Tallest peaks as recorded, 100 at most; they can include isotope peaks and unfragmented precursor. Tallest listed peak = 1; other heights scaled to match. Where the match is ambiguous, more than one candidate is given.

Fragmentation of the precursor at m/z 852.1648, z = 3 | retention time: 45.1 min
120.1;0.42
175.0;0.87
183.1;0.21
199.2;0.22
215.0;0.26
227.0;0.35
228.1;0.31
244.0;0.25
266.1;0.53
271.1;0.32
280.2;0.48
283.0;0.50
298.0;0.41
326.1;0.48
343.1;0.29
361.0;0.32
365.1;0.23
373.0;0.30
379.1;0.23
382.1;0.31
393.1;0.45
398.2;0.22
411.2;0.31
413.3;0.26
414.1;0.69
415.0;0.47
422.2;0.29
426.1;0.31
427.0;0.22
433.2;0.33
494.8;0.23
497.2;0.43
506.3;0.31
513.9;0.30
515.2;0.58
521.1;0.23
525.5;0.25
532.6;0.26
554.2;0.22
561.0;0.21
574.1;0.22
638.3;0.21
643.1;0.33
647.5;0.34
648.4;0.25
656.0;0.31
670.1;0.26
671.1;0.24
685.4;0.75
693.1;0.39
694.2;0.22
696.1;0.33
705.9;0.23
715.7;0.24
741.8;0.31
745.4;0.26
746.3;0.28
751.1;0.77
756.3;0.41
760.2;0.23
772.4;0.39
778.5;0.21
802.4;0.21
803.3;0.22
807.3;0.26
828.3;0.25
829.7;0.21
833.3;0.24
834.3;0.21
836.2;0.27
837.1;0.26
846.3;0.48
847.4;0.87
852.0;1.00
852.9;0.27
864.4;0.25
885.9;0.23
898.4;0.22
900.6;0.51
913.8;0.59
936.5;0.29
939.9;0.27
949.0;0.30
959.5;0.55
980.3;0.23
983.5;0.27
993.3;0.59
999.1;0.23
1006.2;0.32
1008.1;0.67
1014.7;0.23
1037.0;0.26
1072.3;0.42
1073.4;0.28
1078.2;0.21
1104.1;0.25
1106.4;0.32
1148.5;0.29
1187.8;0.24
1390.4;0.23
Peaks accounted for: [(745.4, "y7+"), (1072.3, "y10+"), (746.3, "y14++"), (638.3, "b6+"), (751.1, "b7+"), (864.4, "b8+"), (685.4, "b13++"), (741.8, "b14++"), (1104.1, "b21++"), (828.3, "y8-H2O+"), (183.1, "a2+"), (959.5, "y9+ or y18++"), (120.1, "Imm-F"), (1073.4, "y10+ isotope")]
Top hit: LPLVTNLLAETFGIILTPLDATTK
Confidence in the match: highly likely, 90%
Elemental formula: C119H200N26O35; Mass error: +2.2 ppm; Matched intensity: 15%; Backbone bonds with an ion: 8 of 23; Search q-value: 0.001; Species: Drosophila melanogaster

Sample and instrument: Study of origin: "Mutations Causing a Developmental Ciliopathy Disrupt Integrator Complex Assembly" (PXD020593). Species listed for the study: Drosophila melanogaster and Homo sapiens. Experimental condition: strain: S2. Cleavage enzyme: trypsin. Analysis was carried out on Orbitrap Fusion. Fragments were measured at unit resolution, so match them within 0.5 m/z.